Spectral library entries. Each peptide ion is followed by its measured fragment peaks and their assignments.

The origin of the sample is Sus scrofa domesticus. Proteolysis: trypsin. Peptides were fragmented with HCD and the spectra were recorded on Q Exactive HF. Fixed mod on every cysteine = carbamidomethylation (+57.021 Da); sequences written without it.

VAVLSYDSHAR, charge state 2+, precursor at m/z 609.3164
86.092 20
86.097 248 L/I immonium
88.076 28
92.014 28
92.019 31
92.820 39
101.071 14
102.055 33
105.379 14
105.385 27
105.496 15
110.072 49 H immonium
112.088 21 R-NH3 immonium
120.081 23
129.102 549
129.112 23 R immonium
130.087 52
136.076 66 Y immonium
141.102 37
143.118 365 a2
147.113 66
167.056 17
171.113 999 b2
173.129 32 int. LS-CO
175.119 168 y1
183.149 20
185.165 206 int. VL-CO
193.098 15
201.124 72 int. LS
209.102 15 int. HA
213.123 17
213.160 97 int. VL
216.096 15
223.108 36 int. SY-CO
225.160 226
228.170 62
231.097 31
234.125 18
239.095 35
239.823 15
240.135 17
242.186 18 a3
244.093 17
246.156 55 y2
251.100 15 int. SY
258.145 30
260.197 33
270.181 444 b3
270.211 18
282.181 37 int. VLS-H2O
284.196 41 int. AVL
299.061 18
300.192 25 int. VLS
304.162 15
329.221 17
339.202 22
353.218 25
355.069 37
355.270 23 a4
357.213 19
366.187 18 y3-NH3
371.229 34 int. AVLS
374.672 41 y6²⁺
383.215 31 y3
383.264 30 b4
418.188 87 y7²⁺
453.219 29 y4-NH3
465.725 30 y8-H2O²⁺
470.180 15
470.247 363 y4
474.730 115 y8²⁺
518.284 18
524.260 24 y9²⁺
551.280 17
559.793 50
560.282 25
562.223 24
568.247 22 y5-NH3
585.274 186 y5
590.221 20
634.953 15
647.315 17
703.296 21
748.337 290 y6
760.406 24
775.344 22
817.353 33 y7-H2O
818.348 48 y7-NH3
835.369 855 y7
889.448 19
930.436 29 y8-H2O
931.426 40 y8-NH3
948.453 474 y8
950.447 53
972.456 19
990.504 132
1030.495 18 y9-NH3
1047.523 144 y9
1049.518 33
1118.557 43 y10
Assignment confidence: secure, 99%

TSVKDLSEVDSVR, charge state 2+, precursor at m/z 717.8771
101.071 73
102.056 44 E immonium
110.072 48
120.081 52
129.103 999
130.087 54
133.043 239
133.061 64
136.076 105
139.087 52
141.102 36
143.082 47
143.118 54
147.113 93
155.082 67
157.061 51
158.093 51 y1-NH3
159.113 38
161.092 93 a2
167.082 49
171.077 125 b2-H2O
175.119 299 y1
189.087 201 b2
198.088 37
199.072 36
204.135 128
213.069 52
226.119 66
227.103 159
228.134 38
228.171 165
230.096 60
232.112 107
244.094 38
244.130 54
248.071 37
255.098 45
258.145 44
270.144 138 b3-H2O
272.125 45
297.157 92
315.168 52
341.147 69
361.220 270 y3
369.141 218
376.129 38
416.251 35 b4
420.211 75
440.212 53
468.209 151
476.247 58 y4
496.254 46
513.268 45 b5-H2O
514.721 38
521.257 86
531.279 123 b5
574.303 391 y10²⁺
575.227 63
593.304 334
597.251 148
614.611 74
623.838 104 y11²⁺
634.338 51
656.325 47
656.820 85
658.372 171
659.366 54
664.338 100
665.334 240
667.351 43 y12²⁺
673.814 69
674.303 76
683.291 37
696.322 102
704.355 109 y6
708.869 89 prec-H2O²⁺
731.330 209
733.403 56
770.381 63
787.866 44
790.312 55
791.390 430 y7
804.290 55
817.472 42
824.372 129
831.352 86
845.380 54
862.447 86
900.349 57
904.474 317 y8
930.559 39
939.393 71
940.383 56
948.887 259
961.513 59
1001.479 36
1019.502 758 y9
1021.494 71
1147.593 240 y10
1246.665 39 y11
Assignment confidence: secure, 99%

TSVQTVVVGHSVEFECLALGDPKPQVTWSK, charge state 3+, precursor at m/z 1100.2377
226.120 41 int. PQ
226.155 118 int. PK
228.135 54 int. VQ
230.114 28 int. QT
234.145 93 y2
235.108 43
270.145 87 b3-H2O
311.172 46 int. VQT-H2O
325.188 48 int. PQV
329.182 32 int. VQT
345.160 31 int. CLA
348.192 30
398.204 30 b4-H2O
416.215 59 b4
420.225 78 y3
452.253 50
470.262 37
480.257 29
481.235 37
482.229 29
497.273 30
499.252 91 b5-H2O
510.231 28
517.264 48 b5
521.273 133 y4
535.804 141 y9²⁺
536.316 216
550.339 49 int. PKPQV
580.311 68
598.321 127 b6-H2O
612.320 33 int. PQVTW
616.332 55 b6
620.342 44 y5
651.383 69 int. PKPQVT
663.343 122
678.376 32 y12²⁺
679.380 39
697.390 51 b7-H2O
708.368 30
715.402 48 b7
722.388 29
778.367 73
786.337 37
798.416 168
800.406 30 b15²⁺
827.441 31 y7-H2O
835.427 31
837.469 68
845.453 545 y7
924.494 48
925.437 221
942.508 28
984.484 38
1008.551 40 b10
1009.529 34
1024.509 102
1052.590 53 y9-H2O
1057.506 46
1059.467 40
1070.602 999 y9
1083.513 59
1095.547 277
1130.495 39
1144.507 29
1146.564 28
1185.620 49 y10
1194.655 40 b12
1208.629 136
1215.102 48
1229.577 37
1242.653 187 y11
1243.104 79 y22²⁺
1243.627 239
1292.652 60 y23²⁺
1323.696 85 b13
1328.639 30
1336.696 35
1342.191 53 y24²⁺
1342.685 107 y24²⁺ M+1
1355.733 96 y12
1358.615 43
1391.709 32 y25²⁺
1393.715 80
1415.631 89
1426.769 93 y13
1442.732 79
1470.760 40 b14
1507.746 50
1514.695 59
1599.804 71 b15
1601.777 29
1613.771 84
1622.786 63
1699.883 28 y15
1712.837 30
1751.796 31
1752.836 34
1813.889 40
1943.969 33 b18
2229.085 92 b21
Assignment confidence: secure, 99%